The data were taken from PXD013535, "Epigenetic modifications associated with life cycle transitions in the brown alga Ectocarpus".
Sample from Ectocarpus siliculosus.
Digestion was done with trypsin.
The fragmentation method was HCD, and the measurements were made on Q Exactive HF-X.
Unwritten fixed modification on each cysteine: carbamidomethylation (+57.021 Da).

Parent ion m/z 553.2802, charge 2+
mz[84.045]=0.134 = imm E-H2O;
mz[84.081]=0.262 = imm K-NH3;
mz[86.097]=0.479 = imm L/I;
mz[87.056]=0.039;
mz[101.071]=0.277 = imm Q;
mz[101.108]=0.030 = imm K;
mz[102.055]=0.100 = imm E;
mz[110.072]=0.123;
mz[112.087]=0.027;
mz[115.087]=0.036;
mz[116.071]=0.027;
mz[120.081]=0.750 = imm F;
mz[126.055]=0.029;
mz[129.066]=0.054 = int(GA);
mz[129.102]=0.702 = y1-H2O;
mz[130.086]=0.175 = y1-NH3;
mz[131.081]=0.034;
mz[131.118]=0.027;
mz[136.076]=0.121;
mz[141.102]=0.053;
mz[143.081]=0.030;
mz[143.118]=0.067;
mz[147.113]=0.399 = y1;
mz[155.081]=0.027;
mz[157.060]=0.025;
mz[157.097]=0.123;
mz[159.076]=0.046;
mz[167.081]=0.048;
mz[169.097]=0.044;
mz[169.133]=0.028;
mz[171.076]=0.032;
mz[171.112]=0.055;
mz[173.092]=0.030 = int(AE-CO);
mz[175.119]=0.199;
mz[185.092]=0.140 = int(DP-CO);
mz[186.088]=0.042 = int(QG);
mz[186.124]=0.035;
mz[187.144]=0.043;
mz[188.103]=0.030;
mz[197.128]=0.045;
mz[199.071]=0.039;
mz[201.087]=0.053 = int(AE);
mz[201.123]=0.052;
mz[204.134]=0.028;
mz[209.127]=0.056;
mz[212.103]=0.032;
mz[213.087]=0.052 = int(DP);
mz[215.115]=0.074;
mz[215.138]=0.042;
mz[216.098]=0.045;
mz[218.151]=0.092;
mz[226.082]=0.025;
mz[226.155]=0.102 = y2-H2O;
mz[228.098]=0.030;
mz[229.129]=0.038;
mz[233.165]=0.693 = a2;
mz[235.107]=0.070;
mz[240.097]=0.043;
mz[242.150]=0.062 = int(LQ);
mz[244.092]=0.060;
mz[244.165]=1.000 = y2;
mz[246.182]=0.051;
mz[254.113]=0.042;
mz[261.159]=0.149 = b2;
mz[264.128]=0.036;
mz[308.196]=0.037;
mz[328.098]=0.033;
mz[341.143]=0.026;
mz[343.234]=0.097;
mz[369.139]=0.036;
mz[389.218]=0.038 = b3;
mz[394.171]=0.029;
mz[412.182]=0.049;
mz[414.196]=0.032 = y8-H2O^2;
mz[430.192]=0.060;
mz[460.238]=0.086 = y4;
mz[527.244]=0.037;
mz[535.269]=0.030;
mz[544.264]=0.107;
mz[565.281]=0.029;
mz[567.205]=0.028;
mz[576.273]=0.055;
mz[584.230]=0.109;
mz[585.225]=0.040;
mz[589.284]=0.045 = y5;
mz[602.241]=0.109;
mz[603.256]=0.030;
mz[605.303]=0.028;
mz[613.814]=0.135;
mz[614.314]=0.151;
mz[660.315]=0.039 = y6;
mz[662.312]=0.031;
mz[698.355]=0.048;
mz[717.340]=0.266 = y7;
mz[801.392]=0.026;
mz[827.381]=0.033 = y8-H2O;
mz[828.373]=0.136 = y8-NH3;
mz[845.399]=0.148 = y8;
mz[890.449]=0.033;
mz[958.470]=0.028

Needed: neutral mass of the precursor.
By the relation M = (m/z − 1.00728) × 2, M is 1104.546 Da.

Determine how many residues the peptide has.
Residue count: 10.

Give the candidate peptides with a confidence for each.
{"FLQGAETDPK": "99%"}

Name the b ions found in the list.
b2 and b3.

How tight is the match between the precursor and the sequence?
m/z calculated: 553.2798. Resulting error: +0.6 ppm.

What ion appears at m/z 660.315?
It is y6 at m/z 660.315: the last 6 residues (AETDPK), charge 1+.

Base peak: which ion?
m/z 244.165 = y2; the last 2 residues (PK), charge 1+.